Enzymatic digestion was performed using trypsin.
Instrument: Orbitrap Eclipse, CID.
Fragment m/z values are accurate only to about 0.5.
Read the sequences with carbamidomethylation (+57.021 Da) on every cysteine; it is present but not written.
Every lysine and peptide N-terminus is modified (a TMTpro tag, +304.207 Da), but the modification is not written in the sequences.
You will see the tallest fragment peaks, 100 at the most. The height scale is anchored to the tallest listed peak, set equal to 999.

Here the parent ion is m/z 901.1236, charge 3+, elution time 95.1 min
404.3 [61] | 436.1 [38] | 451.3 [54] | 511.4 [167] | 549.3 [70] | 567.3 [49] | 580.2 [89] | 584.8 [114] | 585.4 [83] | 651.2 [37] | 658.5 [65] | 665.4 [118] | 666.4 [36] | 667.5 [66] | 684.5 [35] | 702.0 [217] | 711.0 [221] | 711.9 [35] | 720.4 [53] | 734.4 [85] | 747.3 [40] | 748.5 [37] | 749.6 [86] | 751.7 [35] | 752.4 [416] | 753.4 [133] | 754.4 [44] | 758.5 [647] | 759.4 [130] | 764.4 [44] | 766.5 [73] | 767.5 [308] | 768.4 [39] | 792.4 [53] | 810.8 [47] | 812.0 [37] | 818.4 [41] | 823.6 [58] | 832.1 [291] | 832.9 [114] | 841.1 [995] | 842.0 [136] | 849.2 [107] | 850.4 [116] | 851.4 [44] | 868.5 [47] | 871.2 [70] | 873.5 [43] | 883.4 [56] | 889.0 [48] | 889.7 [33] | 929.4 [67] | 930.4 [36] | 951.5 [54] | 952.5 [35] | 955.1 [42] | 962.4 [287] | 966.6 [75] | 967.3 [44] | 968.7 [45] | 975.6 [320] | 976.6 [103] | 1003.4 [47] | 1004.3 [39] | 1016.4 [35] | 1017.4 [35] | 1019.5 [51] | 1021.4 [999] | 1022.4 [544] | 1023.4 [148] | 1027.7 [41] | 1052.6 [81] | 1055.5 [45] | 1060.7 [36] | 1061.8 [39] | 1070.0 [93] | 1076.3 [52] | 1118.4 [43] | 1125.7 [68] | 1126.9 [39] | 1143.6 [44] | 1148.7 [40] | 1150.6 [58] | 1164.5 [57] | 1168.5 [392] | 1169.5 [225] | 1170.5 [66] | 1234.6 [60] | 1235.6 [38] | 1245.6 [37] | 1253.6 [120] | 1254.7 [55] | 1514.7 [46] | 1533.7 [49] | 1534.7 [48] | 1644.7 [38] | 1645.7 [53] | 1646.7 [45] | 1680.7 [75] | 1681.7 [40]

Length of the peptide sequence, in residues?
21 amino acid residues.

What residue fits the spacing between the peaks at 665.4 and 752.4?
The difference is 87.0, which corresponds to serine (S), residue mass 87.0.

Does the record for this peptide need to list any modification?
Negative.

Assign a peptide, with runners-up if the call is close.
* VNFSPPGDTNSLFPGTWYLER (confidence 0.99)

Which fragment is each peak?
b1 = 404.3 | y8^2+ = 511.4 | y4 = 580.2 | y9^2+ = 584.8 | b3 = 665.4 | b3 isotope = 666.4 | b11-H2O^2+ = 702.0 | b11^2+ = 711.0 | b4-H2O = 734.4 | b4 = 752.4 | b4 isotope = 753.4 | b12-H2O^2+ = 758.5 | b12^2+ = 767.5 | y13^2+ = 792.4 | b13-H2O^2+ = 832.1 | b13^2+ = 841.1 | y6-NH3 or y14^2+ = 850.4 | b6-NH3 = 929.4 | b6-NH3 isotope = 930.4 | y17^2+ = 975.6 | y8 = 1021.4 | y8 isotope = 1022.4 | b17-H2O^2+ = 1052.6 | b8 = 1118.4 | y9 = 1168.5 | y9 isotope = 1169.5 | b12 = 1533.7 | b12 isotope = 1534.7

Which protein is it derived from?
Hydroxymethylglutaryl-CoA synthase, mitochondrial (HMGCS2, P54868), residues 474 to 494.